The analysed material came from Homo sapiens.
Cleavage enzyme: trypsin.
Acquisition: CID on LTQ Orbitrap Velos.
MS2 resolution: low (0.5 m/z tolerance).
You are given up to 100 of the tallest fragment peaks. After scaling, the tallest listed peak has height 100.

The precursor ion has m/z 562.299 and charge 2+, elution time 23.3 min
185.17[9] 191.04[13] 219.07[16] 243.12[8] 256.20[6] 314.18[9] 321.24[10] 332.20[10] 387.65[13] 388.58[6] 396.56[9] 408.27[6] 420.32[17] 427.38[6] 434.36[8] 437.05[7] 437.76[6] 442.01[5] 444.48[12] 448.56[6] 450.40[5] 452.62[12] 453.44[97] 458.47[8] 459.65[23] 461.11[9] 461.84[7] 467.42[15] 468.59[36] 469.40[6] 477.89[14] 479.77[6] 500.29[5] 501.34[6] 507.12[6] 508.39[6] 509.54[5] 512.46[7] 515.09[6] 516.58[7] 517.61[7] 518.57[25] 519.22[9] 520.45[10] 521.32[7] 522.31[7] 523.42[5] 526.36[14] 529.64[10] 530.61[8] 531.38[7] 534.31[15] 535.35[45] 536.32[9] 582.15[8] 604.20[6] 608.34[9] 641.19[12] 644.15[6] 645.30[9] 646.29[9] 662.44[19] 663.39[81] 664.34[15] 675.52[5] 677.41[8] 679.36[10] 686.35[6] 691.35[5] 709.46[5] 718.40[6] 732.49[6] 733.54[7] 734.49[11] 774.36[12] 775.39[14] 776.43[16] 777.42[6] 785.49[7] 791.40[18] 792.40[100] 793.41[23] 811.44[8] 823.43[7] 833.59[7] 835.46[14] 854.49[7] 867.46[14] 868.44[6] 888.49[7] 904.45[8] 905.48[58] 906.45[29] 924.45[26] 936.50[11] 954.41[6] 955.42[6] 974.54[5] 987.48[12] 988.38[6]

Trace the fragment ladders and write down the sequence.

Since the precursor at m/z 562.299 has charge 2+, its neutral mass is 1122.583 Da.

Take water plus a proton (19.018) as the start and read the y series from the C-terminus:
y? 185.17: +166.15 = a stretch of undetermined residues
y? 321.24: +136.07 = a stretch of undetermined residues
y? 420.32: +99.08 = V
y? 535.35: +115.03 = D
y? 663.39: +128.04 = K/Q
y? 792.40: +129.01 = E
y? 905.48: +113.08 = L/I
Taking the last y ion from MH+ leaves 218.11 = possibly A + F, or A + M(+15.99), or M + S

b series from the N-terminal end, starting value H+ (1.007):
b2 219.07: +218.06 = possibly A + F, or A + M(+15.99), or M + S
b3 332.20: +113.13 = L/I
b4 461.11: +128.91 = E

That gives <218.06>LE(K/Q)DV<136.07><166.15>; these steps do not settle the rest. Mass does not tell L from I, so L stands for either.

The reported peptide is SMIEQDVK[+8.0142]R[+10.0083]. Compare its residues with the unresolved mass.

The gap of 218.06 is SM, calculated 218.073.
The gap of 136.07 is K[+8.0142], calculated 136.109.
The gap of 166.15 is R[+10.0083], calculated 166.109.
Whole peptide: calculated 1122.582 Da, measured 1122.583.

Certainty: high
Assigned peaks: 185.17 is y1, 321.24 is y2, 420.32 is y3, 535.35 is y4, 663.39 is y5, 792.40 is y6, 905.48 is y7, 453.44 is y7²⁺, 219.07 is b2, 332.20 is b3, 461.11 is b4, 888.49 is y7-NH3, 314.18 is b3-H2O, 686.35 is b6-H2O, 191.04 is a2, 775.39 is y6-NH3 or a7, 536.32 is y4 M+1, 664.34 is y5 M+1, 793.41 is y6 M+1, 906.45 is y7 M+1